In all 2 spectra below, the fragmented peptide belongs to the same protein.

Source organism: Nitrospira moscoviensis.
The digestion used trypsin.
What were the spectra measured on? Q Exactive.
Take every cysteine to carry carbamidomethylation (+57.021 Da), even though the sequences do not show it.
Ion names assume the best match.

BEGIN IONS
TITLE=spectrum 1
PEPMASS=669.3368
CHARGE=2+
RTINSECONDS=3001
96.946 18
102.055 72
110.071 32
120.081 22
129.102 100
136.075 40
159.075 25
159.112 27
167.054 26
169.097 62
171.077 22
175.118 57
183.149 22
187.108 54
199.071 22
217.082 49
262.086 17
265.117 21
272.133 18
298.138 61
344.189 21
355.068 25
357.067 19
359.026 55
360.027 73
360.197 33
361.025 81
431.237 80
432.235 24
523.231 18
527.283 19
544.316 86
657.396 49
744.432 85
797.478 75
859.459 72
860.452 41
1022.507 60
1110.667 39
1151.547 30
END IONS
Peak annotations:
| m/z | ion |
|---|---|
| 102.055 | imm E |
| 136.075 | imm Y |
| 159.112 | a2 |
| 169.097 | b2-H2O |
| 175.118 | y1 |
| 187.108 | b2 |
| 199.071 | internal SE-H2O |
| 217.082 | internal SE |
| 272.133 | y2-NH3 |
| 298.138 | b3-H2O |
| 360.197 | y3 |
| 431.237 | y4 |
| 527.283 | y5-NH3 |
| 544.316 | y5 |
| 657.396 | y6 |
| 744.432 | y7 |
| 859.459 | y8 |
| 1022.507 | y9 |
| 1151.547 | y10 |
Possible peptides:
1. VSEYDSLIAANR: 0.99

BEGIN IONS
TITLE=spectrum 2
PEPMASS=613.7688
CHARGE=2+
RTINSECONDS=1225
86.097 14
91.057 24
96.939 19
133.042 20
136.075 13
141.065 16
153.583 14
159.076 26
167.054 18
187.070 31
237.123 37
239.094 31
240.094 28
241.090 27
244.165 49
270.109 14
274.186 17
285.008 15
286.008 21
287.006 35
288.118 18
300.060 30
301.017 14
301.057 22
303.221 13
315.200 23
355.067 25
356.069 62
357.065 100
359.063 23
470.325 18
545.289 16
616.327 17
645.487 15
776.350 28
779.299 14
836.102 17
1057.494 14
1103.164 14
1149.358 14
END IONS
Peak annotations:
| m/z | ion |
|---|---|
| 133.042 | imm C(cam) |
| 136.075 | imm Y |
| 159.076 | a2 |
| 187.070 | b2 |
| 244.165 | y2 |
| 270.109 | b3-H2O |
| 288.118 | b3 |
| 315.200 | y3 |
| 545.289 | y5 |
| 616.327 | y6 |
| 776.350 | y7 |
Possible peptides:
1. GETYCATEAPK: 0.99

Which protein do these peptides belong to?
NADH-quinone oxidoreductase, subunits C and D (nuoCD, A0A0K2G8R0).

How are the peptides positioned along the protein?
VSEYDSLIAANR (375-386), GETYCATEAPK (514-524).

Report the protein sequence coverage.
Residue count: 23 covered of 583 total (4%).